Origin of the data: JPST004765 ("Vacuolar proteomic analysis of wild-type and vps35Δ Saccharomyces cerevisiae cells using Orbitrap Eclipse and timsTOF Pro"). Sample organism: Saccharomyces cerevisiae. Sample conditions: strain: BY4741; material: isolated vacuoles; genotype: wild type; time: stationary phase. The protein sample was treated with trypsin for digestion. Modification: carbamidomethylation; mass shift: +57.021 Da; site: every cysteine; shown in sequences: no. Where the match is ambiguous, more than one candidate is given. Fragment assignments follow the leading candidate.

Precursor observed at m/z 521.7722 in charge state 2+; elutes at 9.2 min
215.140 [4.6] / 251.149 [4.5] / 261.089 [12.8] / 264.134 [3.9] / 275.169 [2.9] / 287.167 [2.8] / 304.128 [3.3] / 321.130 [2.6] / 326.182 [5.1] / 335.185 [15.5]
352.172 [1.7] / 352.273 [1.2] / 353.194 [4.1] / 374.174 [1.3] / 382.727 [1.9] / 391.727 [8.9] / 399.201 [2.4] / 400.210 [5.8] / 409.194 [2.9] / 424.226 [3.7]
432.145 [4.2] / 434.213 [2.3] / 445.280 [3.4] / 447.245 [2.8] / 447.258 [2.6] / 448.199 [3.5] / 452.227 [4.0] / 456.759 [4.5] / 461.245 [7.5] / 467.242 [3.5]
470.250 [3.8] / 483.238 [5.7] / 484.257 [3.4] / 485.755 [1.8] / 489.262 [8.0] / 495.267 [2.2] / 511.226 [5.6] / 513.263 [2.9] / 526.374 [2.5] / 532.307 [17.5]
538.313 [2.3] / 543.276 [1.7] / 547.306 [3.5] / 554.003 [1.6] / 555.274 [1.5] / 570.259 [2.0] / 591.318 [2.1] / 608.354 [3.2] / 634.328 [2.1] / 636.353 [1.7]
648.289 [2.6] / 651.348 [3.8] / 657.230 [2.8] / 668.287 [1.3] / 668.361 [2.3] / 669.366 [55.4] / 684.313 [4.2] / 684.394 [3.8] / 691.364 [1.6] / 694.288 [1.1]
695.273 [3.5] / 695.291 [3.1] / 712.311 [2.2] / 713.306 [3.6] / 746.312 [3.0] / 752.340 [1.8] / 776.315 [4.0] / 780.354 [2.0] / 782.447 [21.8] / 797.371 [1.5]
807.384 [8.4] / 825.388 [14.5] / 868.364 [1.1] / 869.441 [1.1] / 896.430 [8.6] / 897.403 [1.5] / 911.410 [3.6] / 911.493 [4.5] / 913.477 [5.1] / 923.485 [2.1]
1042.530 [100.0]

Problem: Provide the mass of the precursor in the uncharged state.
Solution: It is 1041.530 Da, since (m/z − 1.00728) × 2 gives that value.

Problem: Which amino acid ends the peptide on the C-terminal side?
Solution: The residue is lysine (K).

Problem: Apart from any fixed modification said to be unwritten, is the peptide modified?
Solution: Nope.

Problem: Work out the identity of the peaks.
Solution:
445.280: y4
532.307: y5
669.366: y6
335.185: y6++
782.447: y7
391.727: y7++
911.493: y8
261.089: b2
374.174: b3
511.226: b4
712.311: b6
825.388: b7
896.430: b8
651.348: y6-H2O
326.182: y6-H2O++
382.727: y7-H2O++
447.245: y8-H2O++
694.288: b6-H2O
695.273: b6-NH3
807.384: b7-H2O
483.238: a4
684.313: a6
513.263: precursor-NH3++
1042.530: precursor
251.149: int IH
452.227: int IHSN

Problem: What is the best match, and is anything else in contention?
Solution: MEIHSNLAK (99%)

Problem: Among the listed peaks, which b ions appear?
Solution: b2, b3, b4, b6, b7 and b8.